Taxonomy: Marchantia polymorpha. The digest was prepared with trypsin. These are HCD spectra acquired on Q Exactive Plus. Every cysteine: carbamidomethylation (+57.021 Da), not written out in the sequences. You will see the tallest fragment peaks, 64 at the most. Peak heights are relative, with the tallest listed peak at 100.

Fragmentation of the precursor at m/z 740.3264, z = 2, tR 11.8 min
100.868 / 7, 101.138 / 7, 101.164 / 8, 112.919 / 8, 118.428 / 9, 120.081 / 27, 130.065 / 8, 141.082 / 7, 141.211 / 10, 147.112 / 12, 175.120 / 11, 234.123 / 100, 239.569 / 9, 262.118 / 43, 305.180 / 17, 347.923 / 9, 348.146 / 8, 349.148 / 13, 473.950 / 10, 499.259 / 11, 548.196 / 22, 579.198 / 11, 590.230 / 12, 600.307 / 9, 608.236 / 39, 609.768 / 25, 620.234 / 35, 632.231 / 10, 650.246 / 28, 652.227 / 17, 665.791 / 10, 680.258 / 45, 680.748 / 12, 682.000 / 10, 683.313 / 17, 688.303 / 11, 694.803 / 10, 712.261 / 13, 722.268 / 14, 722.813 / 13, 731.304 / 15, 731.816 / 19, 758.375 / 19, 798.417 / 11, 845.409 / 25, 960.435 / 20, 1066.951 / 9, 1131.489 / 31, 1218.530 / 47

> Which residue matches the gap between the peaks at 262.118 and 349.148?
The gap amounts to 87.030; the matching residue is serine (S) at residue mass 87.032.

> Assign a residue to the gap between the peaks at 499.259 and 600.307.
The distance between the peaks is 101.048, which fits the residue mass of threonine (T), 101.048.

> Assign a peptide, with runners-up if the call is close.
#1 NFSGNDSSATGHGTK [99%]

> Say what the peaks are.
y1 = 147.112, y3 = 305.180, y5 = 499.259, y6 = 600.307, y8 = 758.375, y9 = 845.409, y10 = 960.435, y12 = 1131.489, y13 = 1218.530, y13^2 = 609.768, b2 = 262.118, b3 = 349.148, b7 = 722.268, b13-NH3^2 = 608.236, a2 = 234.123, precursor-NH3^2 = 731.816, imm. F = 120.081